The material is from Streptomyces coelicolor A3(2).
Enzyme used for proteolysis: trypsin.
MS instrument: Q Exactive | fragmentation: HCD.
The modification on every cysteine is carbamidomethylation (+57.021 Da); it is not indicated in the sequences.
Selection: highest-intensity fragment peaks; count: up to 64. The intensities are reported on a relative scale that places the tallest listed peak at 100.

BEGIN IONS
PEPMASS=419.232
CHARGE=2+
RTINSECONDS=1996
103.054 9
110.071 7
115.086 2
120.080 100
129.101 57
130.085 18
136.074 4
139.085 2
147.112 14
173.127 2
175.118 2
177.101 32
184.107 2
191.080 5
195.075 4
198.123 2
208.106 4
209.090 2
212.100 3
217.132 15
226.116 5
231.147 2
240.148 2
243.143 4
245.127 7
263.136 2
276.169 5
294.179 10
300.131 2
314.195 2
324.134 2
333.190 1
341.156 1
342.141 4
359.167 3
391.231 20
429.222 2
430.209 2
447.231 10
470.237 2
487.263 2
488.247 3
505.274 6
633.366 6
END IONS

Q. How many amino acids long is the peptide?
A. 7 residues.

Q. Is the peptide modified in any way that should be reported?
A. No.

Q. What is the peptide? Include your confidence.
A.
  GFKNPFK (confidence 99%)

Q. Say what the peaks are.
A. imm. F at 120.08; y1-18 at 129.10; a2 at 177.10; y3 at 391.23; y1-17 at 130.09; internal PF-28 at 217.13; y1 at 147.11; y2 at 294.18; b4 at 447.23; internal PF at 245.13; y4 at 505.27; y5 at 633.37; y2-18 at 276.17; internal KN at 243.14; internal NPF at 359.17; internal NP at 212.10; y4-17 at 488.25; internal NP-28 at 184.11; b4-18 at 429.22; y4-18 at 487.26; b4-17 at 430.21; b3 at 333.19